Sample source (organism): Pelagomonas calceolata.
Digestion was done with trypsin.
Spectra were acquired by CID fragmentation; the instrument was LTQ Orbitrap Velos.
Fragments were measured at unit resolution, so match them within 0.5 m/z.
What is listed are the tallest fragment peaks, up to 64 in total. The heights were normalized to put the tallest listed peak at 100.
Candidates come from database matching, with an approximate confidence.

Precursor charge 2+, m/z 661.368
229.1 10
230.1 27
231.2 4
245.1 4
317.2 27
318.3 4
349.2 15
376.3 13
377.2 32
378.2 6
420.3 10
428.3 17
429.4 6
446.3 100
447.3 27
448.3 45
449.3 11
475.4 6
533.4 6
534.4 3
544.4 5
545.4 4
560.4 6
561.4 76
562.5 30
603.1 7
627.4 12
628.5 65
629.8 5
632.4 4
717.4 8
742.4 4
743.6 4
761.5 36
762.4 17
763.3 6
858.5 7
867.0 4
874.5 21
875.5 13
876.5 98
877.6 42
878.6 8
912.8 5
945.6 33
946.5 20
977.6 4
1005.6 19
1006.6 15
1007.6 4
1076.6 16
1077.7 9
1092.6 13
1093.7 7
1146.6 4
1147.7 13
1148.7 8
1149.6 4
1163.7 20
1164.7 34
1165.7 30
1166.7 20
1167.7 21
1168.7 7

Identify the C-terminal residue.
The residue is arginine (R).

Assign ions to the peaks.
y3 (317.2), y4 (446.3), y7 (761.5), y8 (874.5), y9 (945.6), b1 (377.2), b2 (448.3), b6 (876.5), b7 (1005.6), b8 (1076.6), b9 (1147.7), y2-NH3 (229.1), y4-H2O (428.3), b5-H2O (743.6), b6-H2O (858.5), a1 (349.2), a2 (420.3), a3 (533.4), a4 (632.4), a7 (977.6), b3 or y5 (561.4), b1 M+1 (378.2), y4-H2O M+1 (429.4), y4 M+1 (447.3), b2 M+1 (449.3), y7 M+1 (762.4), y8 M+1 (875.5), b6 M+1 (877.6), y9 M+1 (946.5), b7 M+1 (1006.6), b8 M+1 (1077.7), b9 M+1 (1148.7)

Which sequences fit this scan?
{"[TMT6plex]-FALVTDEAAR": "99%"}

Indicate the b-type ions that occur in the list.
b1, b2, b6, b7, b8 and b9.